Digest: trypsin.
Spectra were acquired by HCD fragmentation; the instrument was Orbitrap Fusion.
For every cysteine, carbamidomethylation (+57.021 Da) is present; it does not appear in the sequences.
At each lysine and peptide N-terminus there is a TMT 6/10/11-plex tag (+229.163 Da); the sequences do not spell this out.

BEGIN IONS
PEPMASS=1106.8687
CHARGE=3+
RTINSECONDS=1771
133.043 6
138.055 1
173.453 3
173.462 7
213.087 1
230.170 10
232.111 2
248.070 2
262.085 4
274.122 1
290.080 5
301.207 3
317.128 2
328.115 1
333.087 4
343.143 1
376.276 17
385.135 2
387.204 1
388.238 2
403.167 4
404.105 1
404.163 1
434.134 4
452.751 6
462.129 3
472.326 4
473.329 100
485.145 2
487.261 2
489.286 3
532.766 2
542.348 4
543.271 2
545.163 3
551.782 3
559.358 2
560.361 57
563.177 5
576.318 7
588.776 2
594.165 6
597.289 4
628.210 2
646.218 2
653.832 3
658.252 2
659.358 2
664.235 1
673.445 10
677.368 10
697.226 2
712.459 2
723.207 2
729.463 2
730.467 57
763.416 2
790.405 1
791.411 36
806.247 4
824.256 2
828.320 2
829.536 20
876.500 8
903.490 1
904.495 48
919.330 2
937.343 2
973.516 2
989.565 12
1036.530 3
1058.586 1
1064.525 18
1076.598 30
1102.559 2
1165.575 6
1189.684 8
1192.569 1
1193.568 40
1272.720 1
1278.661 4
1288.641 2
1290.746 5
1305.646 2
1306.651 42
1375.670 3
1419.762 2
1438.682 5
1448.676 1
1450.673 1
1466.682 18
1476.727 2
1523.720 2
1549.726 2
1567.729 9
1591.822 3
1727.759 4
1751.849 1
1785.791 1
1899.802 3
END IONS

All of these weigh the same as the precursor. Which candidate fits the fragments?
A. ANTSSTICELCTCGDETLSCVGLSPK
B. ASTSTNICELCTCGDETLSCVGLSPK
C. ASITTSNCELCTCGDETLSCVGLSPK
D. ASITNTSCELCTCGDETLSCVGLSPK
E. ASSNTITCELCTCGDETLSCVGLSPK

ASTSTNICELCTCGDETLSCVGLSPK, choice B. Ion matches (b and y): 23 for A, 26 for B, 23 for C, 23 for D and 23 for E.

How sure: 0.99
Explained peaks: Imm-C(cam) at 133.043; whole tag at 230.170; SC internal at 248.070; CT internal at 262.085; IC internal at 274.122; CE internal at 290.080; b1 at 301.207; CVG internal at 317.128; CGD internal at 333.087; y1 at 376.276; b2 at 388.238; ICE internal at 403.167; SCVG internal at 404.163; TCGD internal at 434.134; CGDE internal at 462.129; y2 at 473.329; b3 at 489.286; y3-H2O at 542.348; y3 at 560.361; b4 at 576.318; b5-H2O at 659.358; y4 at 673.445; b5 at 677.368; y5-H2O at 712.459; y5 at 730.467; a6 at 763.416; b6 at 791.411; y6 at 829.536; a7 at 876.500; b7 at 904.495; y7 at 989.565; a8 at 1036.530; y8-H2O at 1058.586; b8 at 1064.525; y8 at 1076.598; a9 at 1165.575; y9 at 1189.684; b9 at 1193.568; y10-H2O at 1272.720; a10 at 1278.661; b10-H2O at 1288.641; b10 at 1306.651; y11 at 1419.762; a11 at 1438.682; b11-H2O at 1448.676; b11 at 1466.682; b12-H2O at 1549.726; b12 at 1567.729; y13 at 1591.822; b13 at 1727.759; y14 at 1751.849; b15 at 1899.802